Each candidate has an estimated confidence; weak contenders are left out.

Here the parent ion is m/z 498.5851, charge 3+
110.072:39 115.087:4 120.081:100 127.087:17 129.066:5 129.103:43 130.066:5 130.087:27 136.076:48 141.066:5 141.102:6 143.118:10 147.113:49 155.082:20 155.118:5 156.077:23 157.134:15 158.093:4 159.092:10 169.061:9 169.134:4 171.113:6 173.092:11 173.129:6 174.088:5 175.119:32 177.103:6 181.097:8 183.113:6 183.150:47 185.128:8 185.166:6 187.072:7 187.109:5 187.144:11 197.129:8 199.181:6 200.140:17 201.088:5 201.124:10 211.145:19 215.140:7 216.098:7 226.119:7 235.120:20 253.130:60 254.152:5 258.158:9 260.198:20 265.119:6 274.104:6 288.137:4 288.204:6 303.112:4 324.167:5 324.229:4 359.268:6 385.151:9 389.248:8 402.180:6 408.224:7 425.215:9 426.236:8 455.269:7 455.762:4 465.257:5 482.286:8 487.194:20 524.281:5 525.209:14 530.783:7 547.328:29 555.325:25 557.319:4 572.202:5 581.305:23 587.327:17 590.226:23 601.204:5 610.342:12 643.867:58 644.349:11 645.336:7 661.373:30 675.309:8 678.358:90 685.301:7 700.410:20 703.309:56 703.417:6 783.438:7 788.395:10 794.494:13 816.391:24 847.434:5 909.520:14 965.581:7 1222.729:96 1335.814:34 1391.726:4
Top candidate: KGEC[+57.0215]DLIPGVTAPH 0.99
Calculated mass: 1492.7344 Da | Backbone bonds with an ion: 9 of 13 | Measured neutral mass: 1492.733 Da | Specificity: one end was not made by the enzyme
Identified fragments:
ion	m/z
y7	678.358
y2	253.130
b6	703.309
imm. H	110.072
b7	816.391
y1	156.077
b5	590.226
y6	581.305
y2-H2O	235.120
a7	788.395
y4	425.215
internal PGVTA	426.236
a6	675.309
b6-H2O	685.301
y5	524.281
internal PGV	254.152
y3	324.167
internal LIP	324.229

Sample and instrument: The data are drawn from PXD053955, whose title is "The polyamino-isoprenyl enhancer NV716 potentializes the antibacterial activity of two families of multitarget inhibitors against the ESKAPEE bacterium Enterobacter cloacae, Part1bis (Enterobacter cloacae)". Organism: Enterobacter cloacae. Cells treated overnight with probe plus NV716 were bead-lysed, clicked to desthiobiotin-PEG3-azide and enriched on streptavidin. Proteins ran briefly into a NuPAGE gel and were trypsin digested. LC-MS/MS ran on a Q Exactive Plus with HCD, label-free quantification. Recorded for this sample: strain: ATCC 23355; material: cell lysate; extract: streptavidin enrichment of click-labelled proteins. Digestion enzyme: trypsin. The data come from Q Exactive Plus. Fragments with a clear isotope pattern were recalculated as singly charged ions.